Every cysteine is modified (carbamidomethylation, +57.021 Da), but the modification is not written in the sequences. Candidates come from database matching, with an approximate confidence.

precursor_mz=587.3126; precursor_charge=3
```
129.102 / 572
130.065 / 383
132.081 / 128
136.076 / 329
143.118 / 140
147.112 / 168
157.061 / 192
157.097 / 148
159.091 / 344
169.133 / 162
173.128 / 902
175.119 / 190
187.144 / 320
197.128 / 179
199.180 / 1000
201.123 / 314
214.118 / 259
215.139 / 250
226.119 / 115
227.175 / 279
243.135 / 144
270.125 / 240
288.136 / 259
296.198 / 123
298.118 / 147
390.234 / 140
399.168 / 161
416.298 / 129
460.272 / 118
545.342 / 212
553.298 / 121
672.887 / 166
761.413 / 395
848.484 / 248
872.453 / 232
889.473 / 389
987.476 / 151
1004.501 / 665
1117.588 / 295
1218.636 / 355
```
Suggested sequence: LLEWTIDQSEERLK - 99%
Mods: none
Mass error: +0.4 ppm
Matched intensity: 59%
Bonds covered: 9 of 13
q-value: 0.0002
Measured neutral mass: 1758.916 Da
Order not shown by the fragments: E3-W4, S9-E10, R12-L13
Ions assigned:
```
129.102 / 572 y1-H2O
130.065 / 383 unknown
132.081 / 128 unknown
136.076 / 329 unknown
143.118 / 140 unknown
147.112 / 168 y1
157.061 / 192 unknown
157.097 / 148 unknown
159.091 / 344 W immonium
169.133 / 162 unknown
173.128 / 902 unknown
175.119 / 190 unknown
187.144 / 320 internal-TI-CO
197.128 / 179 internal-TI-H2O
199.180 / 1000 a2
201.123 / 314 unknown
214.118 / 259 unknown
215.139 / 250 internal-TI
226.119 / 115 unknown
227.175 / 279 b2
243.135 / 144 internal-LE
270.125 / 240 internal-WT-H2O
288.136 / 259 internal-WT
296.198 / 123 unknown
298.118 / 147 unknown
390.234 / 140 unknown
399.168 / 161 unknown
416.298 / 129 y3
460.272 / 118 unknown
545.342 / 212 y4
553.298 / 121 unknown
672.887 / 166 unknown
761.413 / 395 y6
848.484 / 248 unknown
872.453 / 232 y7-NH3
889.473 / 389 y7
987.476 / 151 y8-NH3
1004.501 / 665 y8
1117.588 / 295 y9
1218.636 / 355 y10
```
Looks chimeric with: GVGLPVVYVGSK [z=2] - b2 157.10, b3 214.12, y4 390.23, y5 553.30, y8 848.48

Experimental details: The sample comes from Hyphomicrobium sp. MC8b. Conditions of this sample: strain: MC8b; material: cells; medium: mineral minimal medium; time: exponential phase; genome: PRJEB40967. Protein digestion was performed with trypsin. Instrument | Q Exactive HF.